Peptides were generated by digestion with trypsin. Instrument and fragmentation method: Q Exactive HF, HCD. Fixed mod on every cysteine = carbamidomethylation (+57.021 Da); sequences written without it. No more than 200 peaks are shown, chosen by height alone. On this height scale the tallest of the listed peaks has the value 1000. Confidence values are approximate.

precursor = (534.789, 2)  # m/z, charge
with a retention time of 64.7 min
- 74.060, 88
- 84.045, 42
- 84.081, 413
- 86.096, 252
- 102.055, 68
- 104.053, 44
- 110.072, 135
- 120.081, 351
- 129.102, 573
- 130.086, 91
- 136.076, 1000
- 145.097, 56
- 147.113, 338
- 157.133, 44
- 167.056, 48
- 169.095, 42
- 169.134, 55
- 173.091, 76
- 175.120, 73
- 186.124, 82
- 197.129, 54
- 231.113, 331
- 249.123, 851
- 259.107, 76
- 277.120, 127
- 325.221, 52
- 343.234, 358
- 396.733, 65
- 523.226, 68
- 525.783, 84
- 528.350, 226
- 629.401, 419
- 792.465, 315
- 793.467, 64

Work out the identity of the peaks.
- y1, 147.113
- y3, 343.234
- y5, 528.350
- y6, 629.401
- y7, 792.465
- y7 2+, 396.733
- b2, 277.120
- y1-H2O, 129.102
- y1-NH3, 130.086
- b2-H2O, 259.107
- b4-H2O, 523.226
- a1, 102.055
- a2, 249.123
- prec-H2O 2+, 525.783
- internal PV-CO, 169.134
- internal GK, 186.124
- internal PV, 197.129
- T immonium, 74.060
- E-H2O immonium, 84.045
- K-NH3 immonium, 84.081
- F immonium, 120.081
- Y immonium, 136.076
- y7 M+1, 793.467

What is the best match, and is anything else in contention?
EFYTGKPVK (prob. 99%)

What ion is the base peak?
The ion at m/z 136.076 is Y immonium, corresponding to the immonium ion of tyrosine.

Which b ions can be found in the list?
b2.

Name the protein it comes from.
Translocon-associated protein subunit alpha (trap-1, Q95XT5), residues 66 to 74.